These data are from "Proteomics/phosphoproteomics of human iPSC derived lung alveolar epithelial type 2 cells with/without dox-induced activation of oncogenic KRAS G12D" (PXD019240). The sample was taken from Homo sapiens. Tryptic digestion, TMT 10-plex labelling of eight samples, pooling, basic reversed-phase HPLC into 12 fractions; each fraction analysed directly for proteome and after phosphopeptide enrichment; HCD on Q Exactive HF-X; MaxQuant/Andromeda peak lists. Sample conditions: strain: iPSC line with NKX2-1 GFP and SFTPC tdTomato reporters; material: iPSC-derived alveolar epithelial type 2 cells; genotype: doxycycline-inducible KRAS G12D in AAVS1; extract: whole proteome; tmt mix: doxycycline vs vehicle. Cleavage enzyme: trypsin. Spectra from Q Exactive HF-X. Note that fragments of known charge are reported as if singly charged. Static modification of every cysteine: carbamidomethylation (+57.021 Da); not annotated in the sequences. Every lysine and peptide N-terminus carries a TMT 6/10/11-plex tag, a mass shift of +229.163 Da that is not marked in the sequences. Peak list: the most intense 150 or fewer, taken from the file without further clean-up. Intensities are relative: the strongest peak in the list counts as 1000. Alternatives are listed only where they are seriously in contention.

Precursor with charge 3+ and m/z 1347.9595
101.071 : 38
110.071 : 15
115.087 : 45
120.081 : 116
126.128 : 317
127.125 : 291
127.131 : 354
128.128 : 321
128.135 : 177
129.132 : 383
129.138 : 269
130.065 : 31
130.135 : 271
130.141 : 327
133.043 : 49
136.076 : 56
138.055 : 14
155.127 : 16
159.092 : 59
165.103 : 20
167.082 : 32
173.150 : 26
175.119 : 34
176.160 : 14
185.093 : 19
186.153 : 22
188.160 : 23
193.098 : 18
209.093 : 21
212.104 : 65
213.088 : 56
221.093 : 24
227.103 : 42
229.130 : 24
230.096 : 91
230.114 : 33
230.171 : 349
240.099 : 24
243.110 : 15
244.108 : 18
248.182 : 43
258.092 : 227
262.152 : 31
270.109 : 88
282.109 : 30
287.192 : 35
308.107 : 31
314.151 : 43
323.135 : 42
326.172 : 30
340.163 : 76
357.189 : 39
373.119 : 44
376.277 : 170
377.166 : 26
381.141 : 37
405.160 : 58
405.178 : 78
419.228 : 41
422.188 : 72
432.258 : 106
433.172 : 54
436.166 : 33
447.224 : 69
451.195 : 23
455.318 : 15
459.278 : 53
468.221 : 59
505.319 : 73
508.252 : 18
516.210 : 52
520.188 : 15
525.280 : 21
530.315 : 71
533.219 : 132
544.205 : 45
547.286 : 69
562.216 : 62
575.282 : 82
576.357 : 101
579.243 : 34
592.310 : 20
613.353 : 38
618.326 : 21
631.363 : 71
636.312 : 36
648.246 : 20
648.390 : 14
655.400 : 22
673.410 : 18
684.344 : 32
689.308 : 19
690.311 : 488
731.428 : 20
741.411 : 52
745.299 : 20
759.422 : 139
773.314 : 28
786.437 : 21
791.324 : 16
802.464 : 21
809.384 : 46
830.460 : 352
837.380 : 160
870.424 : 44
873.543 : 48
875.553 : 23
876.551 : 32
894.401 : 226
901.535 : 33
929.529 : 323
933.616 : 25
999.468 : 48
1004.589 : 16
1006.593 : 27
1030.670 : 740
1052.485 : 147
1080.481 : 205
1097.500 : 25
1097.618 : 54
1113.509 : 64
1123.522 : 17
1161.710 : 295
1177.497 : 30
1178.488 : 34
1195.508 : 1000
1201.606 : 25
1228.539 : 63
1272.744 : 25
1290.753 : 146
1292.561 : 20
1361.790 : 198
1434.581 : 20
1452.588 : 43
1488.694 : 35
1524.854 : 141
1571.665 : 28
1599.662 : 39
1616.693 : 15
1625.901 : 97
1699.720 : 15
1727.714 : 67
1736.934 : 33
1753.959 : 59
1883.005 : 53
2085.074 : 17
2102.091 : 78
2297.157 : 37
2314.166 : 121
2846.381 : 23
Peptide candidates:
1. GCQDFGWDPCFQPDGYEQTYAEMPKAEK (99%)
Bonds covered: 24 of 27 | Taxon: Homo sapiens | Precursor neutral mass: 4040.857 Da
Annotated peaks: 101.071 (imm Q), 120.081 (imm F), 126.128 (tag reporter), 127.125 (tag reporter), 127.131 (tag reporter), 128.128 (tag reporter), 128.135 (tag reporter), 129.132 (tag reporter), 129.138 (tag reporter), 130.135 (tag reporter), 130.141 (tag reporter), 133.043 (imm C(cam)), 136.076 (imm Y), 159.092 (imm W), 185.093 (int. DP-CO), 193.098 (int. GY-CO), 212.104 (int. QT-H2O), 213.088 (int. DP), 221.093 (int. GY), 230.096 (int. PC-CO), 230.114 (int. QT), 230.171 (intact tag), 244.108 (int. GW), 258.092 (int. PC), 270.109 (int. PDG), 287.192 (b1), 308.107 (int. CF), 373.119 (int. DPC), 376.277 (y1), 405.160 (int. PCF), 419.228 (a2), 433.172 (int. PDGY), 436.166 (int. CFQ), 447.224 (b2), 455.318 (int. PK), 505.319 (y2), 520.188 (int. DPCF), 533.219 (int. PCFQ), 547.286 (a3), 562.216 (int. PDGYE), 575.282 (b3), 576.357 (y3), 655.400 (int. PKAE), 690.311 (b4), 745.299 (int. PCFQPD), 809.384 (a5), 837.380 (b5), 894.401 (b6), 933.616 (y4), 1030.670 (y5), 1052.485 (a7), 1080.481 (b7), 1161.710 (y6), 1177.497 (b8-H2O), 1178.488 (b8-NH3), 1195.508 (b8), 1272.744 (y7-H2O), 1290.753 (y7), 1292.561 (b9), 1361.790 (y8), 1434.581 (b10-H2O), 1452.588 (b10), 1524.854 (y9), 1571.665 (a11), 1599.662 (b11), 1625.901 (y10), 1699.720 (a12), 1727.714 (b12), 1736.934 (y11-NH3), 1753.959 (y11), 1883.005 (y12), 2085.074 (y14-H2O), 2297.157 (y16-H2O)